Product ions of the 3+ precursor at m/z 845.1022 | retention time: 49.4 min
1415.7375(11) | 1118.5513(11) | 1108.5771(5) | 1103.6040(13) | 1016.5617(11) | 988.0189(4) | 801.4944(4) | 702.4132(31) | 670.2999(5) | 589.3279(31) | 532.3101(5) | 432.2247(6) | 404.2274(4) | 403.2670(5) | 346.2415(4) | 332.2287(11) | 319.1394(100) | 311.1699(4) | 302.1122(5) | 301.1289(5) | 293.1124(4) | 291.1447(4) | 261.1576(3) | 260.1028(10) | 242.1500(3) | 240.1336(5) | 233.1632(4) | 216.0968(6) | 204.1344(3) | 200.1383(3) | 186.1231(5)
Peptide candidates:
  NGFIQSLKDDPSQSTNVLGEAKK[Carbamidomethyl] (55%)
  NGFIQSLKDDPSQSTNVLGEAK[Carbamidomethyl]K (20%)
Measured neutral mass: 2532.285 Da
Peak labels for the leading candidate: y1 +K[Carbamidomethyl] 204.1344 | y2 +K 332.2287 | y3 +A 403.2670 | y4 +E 532.3101 | y5 +G 589.3279 | y6 +L 702.4132 | y7 +V 801.4944 | y9 +TN 1016.5617 | y10 +S 1103.6040 | y13 +PSQ 1415.7375 | b3 +NGF 319.1394 | b4 +I 432.2247 | b10 1118.5513 | y1-H2O 186.1231 | b3-H2O 301.1289 | b3-NH3 302.1122 | a3 291.1447 | a4 404.2274 | int(AK) 200.1383 | int(QS) 216.0968 | int(FI-CO) 233.1632 | int(IQ) 242.1500 | int(FI) 261.1576

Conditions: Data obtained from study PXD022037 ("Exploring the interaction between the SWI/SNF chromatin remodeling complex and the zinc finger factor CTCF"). The specimen is from Homo sapiens. Lysates (±Benzonase) immunoprecipitated with anti-CTCF or IgG, protein A magnetic beads, on-bead reduction, alkylation and trypsin digestion; nanoLC C18 on Q Exactive, positive mode, data-dependent top 5 HCD; searched against SWI/SNF subunit database. Conditions of this sample: strain: WiT49; material: cell lysate immunoprecipitate; genotype: CTCF overexpression; treatment: anti-CTCF immunoprecipitation; lysate pretreatment: Benzonase. Enzyme used for proteolysis: trypsin. MS instrument: Q Exactive HF | fragmentation: HCD.